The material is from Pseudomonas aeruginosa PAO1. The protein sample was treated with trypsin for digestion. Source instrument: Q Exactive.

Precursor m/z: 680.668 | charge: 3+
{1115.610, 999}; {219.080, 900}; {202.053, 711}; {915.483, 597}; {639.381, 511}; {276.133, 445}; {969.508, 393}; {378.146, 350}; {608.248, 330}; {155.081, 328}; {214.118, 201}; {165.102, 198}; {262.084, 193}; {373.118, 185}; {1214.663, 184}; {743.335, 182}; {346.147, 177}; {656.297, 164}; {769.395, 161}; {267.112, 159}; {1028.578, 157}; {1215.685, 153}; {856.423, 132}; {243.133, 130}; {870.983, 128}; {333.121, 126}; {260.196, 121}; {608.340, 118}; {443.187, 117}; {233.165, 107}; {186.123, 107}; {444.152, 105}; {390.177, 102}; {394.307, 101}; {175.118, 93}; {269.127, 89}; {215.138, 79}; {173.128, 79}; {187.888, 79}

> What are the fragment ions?
1115.610 = y_9, 219.080 = b_2, 915.483 = y_7, 639.381 = y_5, 276.133 = FQ internal, 608.248 = b_5, 155.081 = b_2-CH4SO, 262.084 = NM[Oxidation] internal, 1214.663 = y_10, 1028.578 = y_8, 243.133 = EL internal, 333.121 = NM[Oxidation]A internal, 260.196 = y_2, 390.177 = FQN internal, 215.138 = EL-CO internal

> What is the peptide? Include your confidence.
#1 AM[Oxidation]FQNM[Oxidation]AVSLFEHELIK: 0.99

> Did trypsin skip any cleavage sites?
None were missed.